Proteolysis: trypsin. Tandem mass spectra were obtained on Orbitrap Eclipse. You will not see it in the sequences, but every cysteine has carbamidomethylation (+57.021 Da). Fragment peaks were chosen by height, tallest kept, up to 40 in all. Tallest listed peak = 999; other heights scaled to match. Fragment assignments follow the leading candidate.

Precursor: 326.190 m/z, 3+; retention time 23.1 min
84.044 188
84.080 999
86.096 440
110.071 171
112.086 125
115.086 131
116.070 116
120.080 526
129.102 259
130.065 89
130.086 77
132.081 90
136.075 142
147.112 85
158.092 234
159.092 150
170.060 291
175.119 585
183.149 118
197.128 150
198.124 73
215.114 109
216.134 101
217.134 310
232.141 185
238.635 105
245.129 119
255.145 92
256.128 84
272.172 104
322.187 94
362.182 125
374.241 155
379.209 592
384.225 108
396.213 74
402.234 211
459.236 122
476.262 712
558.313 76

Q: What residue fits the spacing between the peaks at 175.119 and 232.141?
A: Delta = 57.022; match: glycine (G) (residue mass 57.021).

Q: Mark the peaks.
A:
| m/z | ion |
|---|---|
| 175.119 | y1 |
| 232.141 | y2 |
| 379.209 | y3 |
| 476.262 | y4 |
| 238.635 | y4++ |
| 216.134 | b2 |
| 402.234 | b4 |
| 158.092 | y1-NH3 |
| 215.114 | y2-NH3 |
| 362.182 | y3-NH3 |
| 459.236 | y4-NH3 |
| 198.124 | b2-H2O |
| 384.225 | b4-H2O |
| 374.241 | a4 |
| 197.128 | internal VP |
| 217.134 | internal PF-CO |
| 245.129 | internal PF |
| 84.080 | immonium K-NH3 |
| 112.086 | immonium R-NH3 |
| 120.080 | immonium F |

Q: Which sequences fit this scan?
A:
#1 KSSVVPFGR	99%